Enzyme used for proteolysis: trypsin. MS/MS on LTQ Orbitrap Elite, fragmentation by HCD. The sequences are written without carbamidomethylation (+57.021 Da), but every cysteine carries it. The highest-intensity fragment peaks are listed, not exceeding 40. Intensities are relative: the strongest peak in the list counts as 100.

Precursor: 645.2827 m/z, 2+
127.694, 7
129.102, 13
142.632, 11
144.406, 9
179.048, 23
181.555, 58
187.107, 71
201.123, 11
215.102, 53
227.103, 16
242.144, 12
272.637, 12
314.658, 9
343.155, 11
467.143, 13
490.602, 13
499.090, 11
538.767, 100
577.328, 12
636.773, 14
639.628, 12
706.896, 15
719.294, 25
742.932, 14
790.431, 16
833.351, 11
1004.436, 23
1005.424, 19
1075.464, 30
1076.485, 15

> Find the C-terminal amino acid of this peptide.
The residue is cysteine (C).

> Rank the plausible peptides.
DVAGDIFHQQC (prob. 99%)

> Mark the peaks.
179.048 [y1], 187.107 [a2], 215.102 [b2], 343.155 [b4], 636.773 [precursor-17(2+)], 719.294 [y5], 1004.436 [y8], 1075.464 [y9]

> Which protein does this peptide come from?
Glucose-6-phosphate 1-dehydrogenase X (G6pdx, Q00612), residues 375 to 385.